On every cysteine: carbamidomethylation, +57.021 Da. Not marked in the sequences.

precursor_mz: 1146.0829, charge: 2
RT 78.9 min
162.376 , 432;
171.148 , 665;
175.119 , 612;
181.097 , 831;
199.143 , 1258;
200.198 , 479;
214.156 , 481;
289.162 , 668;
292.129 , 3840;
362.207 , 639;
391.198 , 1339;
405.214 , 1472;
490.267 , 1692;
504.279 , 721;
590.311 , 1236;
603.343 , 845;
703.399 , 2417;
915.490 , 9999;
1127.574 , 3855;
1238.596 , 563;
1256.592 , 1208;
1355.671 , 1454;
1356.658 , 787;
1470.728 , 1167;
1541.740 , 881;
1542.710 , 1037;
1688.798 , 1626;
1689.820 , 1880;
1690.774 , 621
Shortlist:
1) VVYQIFADVEPDPDITTVNR (secure, 99%)
Modified residues: none | Molecular formula: C103H159N25O34 | Bonds covered: 13 of 19 | From protein: Aldehyde-alcohol dehydrogenase (adhE, A0A0H2URT2) | Position in protein: 523-542 | Protein's organism: Streptococcus pneumoniae | Observed mass: 2290.151 Da
Fragment annotation: 171.148 (a2) | 175.119 (y1) | 199.143 (b2) | 289.162 (y2) | 292.129 (internal YQ) | 362.207 (b3) | 391.198 (internal VYQ) | 405.214 (internal YQI) | 490.267 (b4) | 504.279 (internal VYQI) | 603.343 (b5) | 703.399 (y6) | 915.490 (y8) | 1127.574 (y10) | 1238.596 (y11-H2O) | 1256.592 (y11) | 1355.671 (y12) | 1470.728 (y13) | 1541.740 (y14) | 1688.798 (y15)

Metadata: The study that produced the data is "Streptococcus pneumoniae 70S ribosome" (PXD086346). Biological source: Streptococcus pneumoniae TIGR4. Sample conditions: strain: TIGR4; material: purified 70S ribosome; extract: in-gel trypsin digest, three gel slices. The proteins underwent trypsin digestion. Data acquired on Q Exactive HF.